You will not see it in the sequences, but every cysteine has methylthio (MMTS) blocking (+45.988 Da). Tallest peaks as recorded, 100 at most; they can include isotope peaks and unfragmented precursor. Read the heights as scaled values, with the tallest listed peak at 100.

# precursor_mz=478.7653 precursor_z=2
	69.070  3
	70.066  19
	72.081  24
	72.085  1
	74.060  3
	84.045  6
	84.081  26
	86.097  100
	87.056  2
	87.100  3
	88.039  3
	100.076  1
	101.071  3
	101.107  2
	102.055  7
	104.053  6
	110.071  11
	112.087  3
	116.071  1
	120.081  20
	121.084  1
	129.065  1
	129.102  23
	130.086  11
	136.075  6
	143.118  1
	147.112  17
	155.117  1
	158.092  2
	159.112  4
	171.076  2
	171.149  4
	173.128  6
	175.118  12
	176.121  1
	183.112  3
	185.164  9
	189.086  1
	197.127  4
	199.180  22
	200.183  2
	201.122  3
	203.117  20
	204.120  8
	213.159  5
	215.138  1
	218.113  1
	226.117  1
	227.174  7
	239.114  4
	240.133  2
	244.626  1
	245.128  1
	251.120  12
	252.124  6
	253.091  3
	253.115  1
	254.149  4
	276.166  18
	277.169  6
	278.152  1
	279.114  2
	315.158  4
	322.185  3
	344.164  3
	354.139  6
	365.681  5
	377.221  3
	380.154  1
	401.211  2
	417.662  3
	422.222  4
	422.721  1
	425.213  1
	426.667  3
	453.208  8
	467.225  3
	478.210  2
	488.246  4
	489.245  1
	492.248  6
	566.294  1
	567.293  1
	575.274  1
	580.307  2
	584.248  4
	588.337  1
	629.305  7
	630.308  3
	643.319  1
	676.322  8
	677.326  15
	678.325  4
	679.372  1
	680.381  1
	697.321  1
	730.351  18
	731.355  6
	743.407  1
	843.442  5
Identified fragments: 147.112 y1 | 278.152 y2 | 377.221 y3 | 492.248 y4 | 629.305 y5 | 315.158 y5^2 | 730.351 y6 | 365.681 y6^2 | 843.442 y7 | 422.222 y7^2 | 227.174 b2 | 580.307 b5 | 679.372 b6 | 129.102 y1-18 | 130.086 y1-17 | 199.180 a2 | 197.127 LT-18 internal | 215.138 LT internal | 239.114 TH internal | 253.091 HD internal | 354.139 THD internal | 453.208 THDV internal | 467.225 LTHD internal | 72.081 immonium V | 74.060 immonium T | 84.081 immonium K-17 | 86.097 immonium L/I | 88.039 immonium D | 101.107 immonium K | 104.053 immonium M | 110.071 immonium H | 87.100 immonium L/I 13C | 200.183 a2 13C | 422.721 y7^2 13C | 630.308 y5 13C | 680.381 b6 13C | 731.355 y6 13C
Call: ILTHDVMK
Confidence: 99%
Alternative assignments: none close
PTMs: none
Elemental formula: C42H73N11O12S
Calculated monoisotopic mass: 955.5161 Da
Precursor error: -0.0 ppm
Intensity explained: 56%
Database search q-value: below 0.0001
Residues whose order the peaks leave open: none

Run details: Source species: Saccharomyces cerevisiae. Sample conditions: material: whole cell lysate, affinity pulldown eluate; medium: YPD; time: mid-exponential phase. The enzyme used for digestion was trypsin. Instrument for these spectra: Q Exactive.